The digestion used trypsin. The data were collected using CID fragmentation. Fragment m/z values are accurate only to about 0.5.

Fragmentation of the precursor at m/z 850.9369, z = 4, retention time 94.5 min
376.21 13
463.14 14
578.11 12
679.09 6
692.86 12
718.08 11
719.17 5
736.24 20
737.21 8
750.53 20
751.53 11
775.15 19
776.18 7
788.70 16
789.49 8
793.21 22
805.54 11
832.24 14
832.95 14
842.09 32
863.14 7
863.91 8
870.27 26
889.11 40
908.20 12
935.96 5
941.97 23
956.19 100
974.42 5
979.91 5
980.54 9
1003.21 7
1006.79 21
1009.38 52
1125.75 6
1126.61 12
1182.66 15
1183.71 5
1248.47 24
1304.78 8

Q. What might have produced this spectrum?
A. [TMT6plex]-NIFSFYLNRDPEGQPGGELMLGGTDSK[TMT6plex], high, 99%

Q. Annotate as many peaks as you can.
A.
- y(1)+, 376.21
- y(2)+, 463.14
- y(3)+, 578.11
- y(4)+, 679.09
- b(9)++, 692.86
- y(5)+, 736.24
- y(5)+ isotope, 737.21
- b(10)++, 750.53
- y(6)-H2O+, 775.15
- y(6)+, 793.21
- b(12)++, 863.14
- b(14)++, 956.19
- y(18)++, 1009.38
- b(18)++, 1125.75
- b(19)++, 1182.66
- b(20)++, 1248.47
- b(21)++, 1304.78